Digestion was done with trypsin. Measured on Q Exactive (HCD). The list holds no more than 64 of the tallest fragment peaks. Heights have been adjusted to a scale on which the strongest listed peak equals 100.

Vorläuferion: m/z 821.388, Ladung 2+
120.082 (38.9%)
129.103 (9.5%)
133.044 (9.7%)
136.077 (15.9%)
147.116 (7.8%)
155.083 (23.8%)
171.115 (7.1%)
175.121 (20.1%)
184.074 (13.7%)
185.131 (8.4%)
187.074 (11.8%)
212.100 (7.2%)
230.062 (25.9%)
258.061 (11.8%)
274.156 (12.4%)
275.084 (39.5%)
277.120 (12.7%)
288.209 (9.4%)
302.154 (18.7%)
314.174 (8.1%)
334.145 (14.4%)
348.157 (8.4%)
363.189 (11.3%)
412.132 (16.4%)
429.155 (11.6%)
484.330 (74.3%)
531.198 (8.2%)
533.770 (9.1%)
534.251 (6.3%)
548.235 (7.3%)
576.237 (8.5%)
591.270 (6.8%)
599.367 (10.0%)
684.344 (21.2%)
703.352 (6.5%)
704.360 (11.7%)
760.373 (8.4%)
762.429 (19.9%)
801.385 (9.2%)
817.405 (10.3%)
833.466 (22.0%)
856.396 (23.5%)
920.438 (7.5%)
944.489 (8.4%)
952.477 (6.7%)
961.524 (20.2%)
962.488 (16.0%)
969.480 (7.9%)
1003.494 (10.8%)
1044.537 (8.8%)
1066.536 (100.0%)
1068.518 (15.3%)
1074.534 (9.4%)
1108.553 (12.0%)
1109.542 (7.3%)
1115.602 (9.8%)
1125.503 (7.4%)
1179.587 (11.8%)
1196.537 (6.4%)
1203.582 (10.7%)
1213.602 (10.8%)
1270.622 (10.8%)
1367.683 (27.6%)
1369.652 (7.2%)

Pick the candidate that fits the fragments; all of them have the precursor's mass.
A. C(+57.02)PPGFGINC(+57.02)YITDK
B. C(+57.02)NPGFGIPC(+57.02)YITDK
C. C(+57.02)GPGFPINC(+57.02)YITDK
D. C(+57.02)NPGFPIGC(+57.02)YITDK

(D)
Looking at matched b and y ions, we get 1 for A, 9 for B, 2 for C and 11 for D.

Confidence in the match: 0.99
Annotation:
ion	m/z
y1	147.116
y3	363.189
y7	856.396
y8	969.480
y9	1066.536
y9^2+	533.770
y10	1213.602
y11	1270.622
y12	1367.683
y12^2+	684.344
b2	275.084
b4	429.155
b5	576.237
y1-H2O	129.103
b2-NH3	258.061
b4-NH3	412.132
a1	133.044
a5	548.235
PGF internal	302.154
imm(F)	120.082
imm(Y)	136.077